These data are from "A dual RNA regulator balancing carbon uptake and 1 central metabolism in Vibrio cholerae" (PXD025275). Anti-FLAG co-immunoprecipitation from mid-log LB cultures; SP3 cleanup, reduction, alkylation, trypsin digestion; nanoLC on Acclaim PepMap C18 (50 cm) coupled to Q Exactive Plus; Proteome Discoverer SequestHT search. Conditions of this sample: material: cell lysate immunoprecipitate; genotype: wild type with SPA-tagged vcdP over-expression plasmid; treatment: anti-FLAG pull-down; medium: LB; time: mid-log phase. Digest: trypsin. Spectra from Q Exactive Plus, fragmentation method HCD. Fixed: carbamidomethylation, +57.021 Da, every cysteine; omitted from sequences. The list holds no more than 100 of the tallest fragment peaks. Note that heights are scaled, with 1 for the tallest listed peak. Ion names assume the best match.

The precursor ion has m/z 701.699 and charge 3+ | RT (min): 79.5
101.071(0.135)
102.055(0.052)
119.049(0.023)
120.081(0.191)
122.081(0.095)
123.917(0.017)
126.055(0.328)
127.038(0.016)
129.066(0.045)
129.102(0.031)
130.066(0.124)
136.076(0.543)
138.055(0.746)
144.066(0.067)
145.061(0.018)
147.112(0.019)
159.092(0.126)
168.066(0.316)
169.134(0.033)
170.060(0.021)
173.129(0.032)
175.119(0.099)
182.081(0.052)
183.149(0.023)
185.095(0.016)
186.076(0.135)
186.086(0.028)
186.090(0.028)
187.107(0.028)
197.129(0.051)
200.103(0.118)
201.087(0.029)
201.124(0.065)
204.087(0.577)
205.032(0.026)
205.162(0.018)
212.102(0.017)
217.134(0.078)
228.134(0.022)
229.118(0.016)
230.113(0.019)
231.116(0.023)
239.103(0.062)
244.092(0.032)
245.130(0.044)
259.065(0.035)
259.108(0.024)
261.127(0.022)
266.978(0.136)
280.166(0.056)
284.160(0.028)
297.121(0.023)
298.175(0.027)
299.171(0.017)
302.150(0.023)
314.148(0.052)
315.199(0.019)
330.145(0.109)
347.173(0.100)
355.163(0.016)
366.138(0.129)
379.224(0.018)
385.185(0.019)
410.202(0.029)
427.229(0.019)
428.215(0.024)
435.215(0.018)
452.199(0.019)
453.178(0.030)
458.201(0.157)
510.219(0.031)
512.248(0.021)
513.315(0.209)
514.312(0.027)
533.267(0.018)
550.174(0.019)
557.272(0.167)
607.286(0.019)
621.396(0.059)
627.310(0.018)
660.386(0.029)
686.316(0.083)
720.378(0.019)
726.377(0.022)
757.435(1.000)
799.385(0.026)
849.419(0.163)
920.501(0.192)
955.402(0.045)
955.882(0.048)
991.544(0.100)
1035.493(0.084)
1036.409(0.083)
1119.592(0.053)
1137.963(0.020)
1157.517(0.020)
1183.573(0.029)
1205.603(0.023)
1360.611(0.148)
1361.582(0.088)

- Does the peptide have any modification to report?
  Modified: yes (cyclisation to pyroglutamate on the N-terminus).

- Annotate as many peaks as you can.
  757.435: y6
136.076: imm(Y)
513.315: y4
920.501: y7
120.081: imm(F)
557.272: b5
458.201: b4
101.071: imm(Q)
330.145: b3
991.544: y8
347.173: internal FAQ
175.119: y1
686.316: b6
1119.592: y9
314.148: internal GQQ
102.055: imm(E)
1183.573: b11
660.386: y5
259.108: b2
428.215: internal AQVE
302.150: a3
231.116: a2
385.185: internal GQQA
427.229: internal LGQQ
379.224: y6^2
299.171: internal AQV

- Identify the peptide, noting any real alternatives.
  (pyro)-QFAQVELGQQAYPFPLQR
Certainty: high
Other possibilities: none

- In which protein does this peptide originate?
  DUF3549 domain-containing protein (VC_0886, Q9KTL6), residues 34 to 51.